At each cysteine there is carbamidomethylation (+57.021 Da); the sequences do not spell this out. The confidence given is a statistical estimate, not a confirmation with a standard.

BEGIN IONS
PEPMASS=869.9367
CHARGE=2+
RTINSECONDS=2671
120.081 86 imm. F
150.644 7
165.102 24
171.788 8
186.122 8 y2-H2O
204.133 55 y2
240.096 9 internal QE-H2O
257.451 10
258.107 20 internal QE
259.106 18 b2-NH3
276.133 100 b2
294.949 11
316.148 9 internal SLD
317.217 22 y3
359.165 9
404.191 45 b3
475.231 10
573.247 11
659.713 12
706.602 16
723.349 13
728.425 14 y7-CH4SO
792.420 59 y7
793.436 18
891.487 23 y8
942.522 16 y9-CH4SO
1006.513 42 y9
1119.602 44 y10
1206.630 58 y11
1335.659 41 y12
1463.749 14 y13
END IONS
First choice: FQQESLDVSQM[Oxidation]ILGK - almost certain, 99%
Calculated monoisotopic mass: 1737.8607 Da
Matched intensity: 82%
Protein: Protein kintoun (DNAAF2, Q9NVR5)
Species: Homo sapiens
Precursor neutral mass: 1737.859 Da

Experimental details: Sample source (organism): Homo sapiens. Fragmentation used: HCD.